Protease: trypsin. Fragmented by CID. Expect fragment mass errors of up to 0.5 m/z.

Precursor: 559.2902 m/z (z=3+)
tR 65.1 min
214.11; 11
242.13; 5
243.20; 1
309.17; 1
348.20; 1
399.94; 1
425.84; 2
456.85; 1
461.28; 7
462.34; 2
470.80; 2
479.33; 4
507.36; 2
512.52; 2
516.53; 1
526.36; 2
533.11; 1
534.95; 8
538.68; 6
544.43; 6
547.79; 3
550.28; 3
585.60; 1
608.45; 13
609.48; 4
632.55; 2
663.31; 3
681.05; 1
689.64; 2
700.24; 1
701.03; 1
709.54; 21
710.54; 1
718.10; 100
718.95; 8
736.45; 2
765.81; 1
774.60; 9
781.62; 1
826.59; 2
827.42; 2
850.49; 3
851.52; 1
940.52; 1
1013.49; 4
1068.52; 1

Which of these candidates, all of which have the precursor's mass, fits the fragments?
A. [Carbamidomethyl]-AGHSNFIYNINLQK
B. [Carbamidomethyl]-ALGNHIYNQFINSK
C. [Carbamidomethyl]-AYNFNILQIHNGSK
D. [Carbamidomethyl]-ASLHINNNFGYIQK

(B)
In terms of matched b and y ions, the counts are 3 for A, 21 for B, 2 for C and 7 for D.

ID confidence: 85%
Labelled peaks:
m/z 461.28: y4+
m/z 736.45: y6+
m/z 850.49: y7+
m/z 1013.49: y8+
m/z 689.64: y11++
m/z 718.10: y12++
m/z 774.60: y13++
m/z 242.13: b2+
m/z 550.28: b5+
m/z 663.31: b6+
m/z 940.52: b8+
m/z 470.80: b8++
m/z 1068.52: b9+
m/z 534.95: b9++
m/z 709.54: y12-NH3++
m/z 214.11: a2+
m/z 608.45: y5+ or b10++
m/z 462.34: y4+ isotope
m/z 851.52: y7+ isotope